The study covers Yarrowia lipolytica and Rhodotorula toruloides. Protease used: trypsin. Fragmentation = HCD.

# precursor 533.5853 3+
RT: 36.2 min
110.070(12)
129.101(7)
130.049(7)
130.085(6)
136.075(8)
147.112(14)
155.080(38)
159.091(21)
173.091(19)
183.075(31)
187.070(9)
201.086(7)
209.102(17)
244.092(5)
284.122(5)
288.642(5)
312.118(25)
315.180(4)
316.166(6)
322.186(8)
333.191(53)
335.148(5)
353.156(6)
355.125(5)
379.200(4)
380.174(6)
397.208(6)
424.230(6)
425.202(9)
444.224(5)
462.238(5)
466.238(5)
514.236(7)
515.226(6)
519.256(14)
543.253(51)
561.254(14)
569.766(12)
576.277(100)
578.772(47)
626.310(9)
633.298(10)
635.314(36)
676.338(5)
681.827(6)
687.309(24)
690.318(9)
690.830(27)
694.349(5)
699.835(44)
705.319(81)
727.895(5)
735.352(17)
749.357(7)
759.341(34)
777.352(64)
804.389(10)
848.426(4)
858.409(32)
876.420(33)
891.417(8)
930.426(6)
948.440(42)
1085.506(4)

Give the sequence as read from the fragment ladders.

The neutral mass calculated from the precursor m/z 533.5853 and charge 3+ is 1597.734 Da.

y ladder as read from the C-terminus, with water plus a proton (19.018) as the base:
y1 147.112: +128.094 = K
y2 333.191: +186.079 = W
y3 462.238: +129.047 = E
y4 519.256: +57.018 = G
y5 576.277: +57.021 = G
y6 705.319: +129.042 = E
y7 804.389: +99.070 = V
y8 891.417: +87.028 = S
y9 948.440: +57.023 = G
y10 1085.506: +137.066 = H
MH+ minus the last y ion: 513.24 = a gap, not read here

So far the sequence reads <gap 513.24>HGSVEGGEWK, with masses in place of the unread parts.

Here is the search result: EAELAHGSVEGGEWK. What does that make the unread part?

- EAELA: calculated 513.243, observed 513.24
Total: 1597.737 Da calculated, 1597.734 Da from the precursor.

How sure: almost certain
Ions assigned:
110.07  immonium H
129.10  y1-H2O
130.09  y1-NH3
147.11  y1
159.09  immonium W
173.09  a2
183.08  b2-H2O
187.07  EG internal
201.09  b2
209.10  AH internal
244.09  EGG internal
288.64  y5 2+
312.12  b3-H2O
315.18  y2-H2O
316.17  y2-NH3
322.19  LAH internal
333.19  y2
353.16  AHGS internal
425.20  b4-H2O
444.22  y3-H2O
462.24  y3
519.26  y4
543.25  y10 2+
569.77  y11-H2O 2+
576.28  y5
578.77  y11 2+
626.31  y12-H2O 2+
633.30  b6-H2O
635.31  y12 2+
687.31  y6-H2O
690.32  b7-H2O
690.83  y13-H2O 2+
699.84  y13 2+
705.32  y6
735.35  y14 2+
777.35  b8-H2O
804.39  y7
876.42  b9-H2O
891.42  y8
930.43  y9-H2O
948.44  y9
1085.51  y10